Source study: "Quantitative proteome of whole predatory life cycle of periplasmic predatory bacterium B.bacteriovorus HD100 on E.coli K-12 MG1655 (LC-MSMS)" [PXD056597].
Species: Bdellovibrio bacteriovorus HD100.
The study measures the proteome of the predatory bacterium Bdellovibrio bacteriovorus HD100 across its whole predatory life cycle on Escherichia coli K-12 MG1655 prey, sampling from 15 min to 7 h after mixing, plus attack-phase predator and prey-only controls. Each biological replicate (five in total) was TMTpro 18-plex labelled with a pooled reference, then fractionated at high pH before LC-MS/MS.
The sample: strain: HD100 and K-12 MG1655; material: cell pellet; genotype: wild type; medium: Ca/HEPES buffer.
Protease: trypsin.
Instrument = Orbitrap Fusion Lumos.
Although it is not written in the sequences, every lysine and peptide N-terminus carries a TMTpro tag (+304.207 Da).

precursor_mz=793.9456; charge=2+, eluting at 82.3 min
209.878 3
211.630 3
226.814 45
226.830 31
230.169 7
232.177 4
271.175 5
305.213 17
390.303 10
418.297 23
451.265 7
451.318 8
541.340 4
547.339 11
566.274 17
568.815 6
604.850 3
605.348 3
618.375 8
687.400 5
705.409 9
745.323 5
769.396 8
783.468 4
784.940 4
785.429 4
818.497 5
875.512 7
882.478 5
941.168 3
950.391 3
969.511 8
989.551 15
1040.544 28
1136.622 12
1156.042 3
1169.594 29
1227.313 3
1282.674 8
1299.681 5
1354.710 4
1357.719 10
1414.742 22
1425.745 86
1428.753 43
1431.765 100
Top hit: IEASLGNFYLR
Match confidence: 99%
Modifications: only the fixed ones
Elemental formula: C67[13C]7H116N16[15N]2O20
Calculated monoisotopic mass: 1585.8789 Da
Precursor mass error: -1.4 ppm
Cleavages seen: 9 of 10
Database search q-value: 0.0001
Organism: Bdellovibrio bacteriovorus
Measured neutral mass: 1585.877 Da
Order not fixed by the main ion series: L10-R11
Labelled peaks:
- y3, 451.27
- y6, 769.40
- y7, 882.48
- y8, 969.51
- y9, 1040.54
- y10, 1169.59
- b1, 418.30
- b2, 547.34
- b3, 618.38
- b4, 705.41
- b5, 818.50
- b6, 875.51
- b7, 989.55
- b8, 1136.62
- b9, 1299.68
- y2-17, 271.18
- b4-18, 687.40
- a1, 390.30
- precursor-18^2, 784.94
- precursor-17^2, 785.43
- tag ion, 305.21